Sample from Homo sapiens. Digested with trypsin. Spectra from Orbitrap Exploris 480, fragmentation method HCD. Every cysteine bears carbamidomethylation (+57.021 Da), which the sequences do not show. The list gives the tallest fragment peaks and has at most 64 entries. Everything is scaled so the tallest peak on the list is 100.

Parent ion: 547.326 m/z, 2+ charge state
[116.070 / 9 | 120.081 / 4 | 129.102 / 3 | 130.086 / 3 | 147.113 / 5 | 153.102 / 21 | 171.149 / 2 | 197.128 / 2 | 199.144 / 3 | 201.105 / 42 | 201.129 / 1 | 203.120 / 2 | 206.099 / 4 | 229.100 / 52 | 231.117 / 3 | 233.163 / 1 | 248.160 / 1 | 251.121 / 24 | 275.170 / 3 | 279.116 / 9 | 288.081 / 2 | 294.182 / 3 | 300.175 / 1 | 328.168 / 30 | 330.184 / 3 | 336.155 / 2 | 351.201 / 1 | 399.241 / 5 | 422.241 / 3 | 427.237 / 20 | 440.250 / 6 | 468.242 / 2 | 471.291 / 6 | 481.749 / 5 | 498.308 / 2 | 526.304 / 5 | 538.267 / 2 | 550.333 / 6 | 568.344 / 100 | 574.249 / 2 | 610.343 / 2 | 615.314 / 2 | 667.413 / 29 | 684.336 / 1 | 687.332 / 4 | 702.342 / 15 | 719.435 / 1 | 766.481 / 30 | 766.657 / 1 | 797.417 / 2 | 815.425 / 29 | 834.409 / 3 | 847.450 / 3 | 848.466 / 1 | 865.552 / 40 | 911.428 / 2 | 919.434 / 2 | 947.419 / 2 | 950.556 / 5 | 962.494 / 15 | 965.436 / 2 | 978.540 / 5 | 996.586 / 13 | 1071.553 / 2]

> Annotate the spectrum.
129.102 [y1-18]; 130.086 [y1-17]; 147.113 [y1]; 171.149 [int. VV-28]; 197.128 [int. VP]; 199.144 [int. VV]; 201.105 [a2]; 203.120 [int. MV-28]; 229.100 [b2]; 231.117 [int. MV]; 275.170 [y3]; 294.182 [int. VPP]; 300.175 [a3]; 328.168 [b3]; 330.184 [int. MVV]; 351.201 [int. PPVG]; 399.241 [a4]; 422.241 [int. PPVGA]; 427.237 [b4]; 471.291 [y5]; 498.308 [a5]; 526.304 [b5]; 568.344 [y6]; 667.413 [y7]; 766.481 [y8]; 865.552 [y9]; 996.586 [y10]

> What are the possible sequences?
PMVVVPPVGAK
Certainty: confident
Other candidates: none in contention

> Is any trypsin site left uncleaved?
Zero.

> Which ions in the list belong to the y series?
y1, y3, y5, y6, y7, y8, y9 and y10.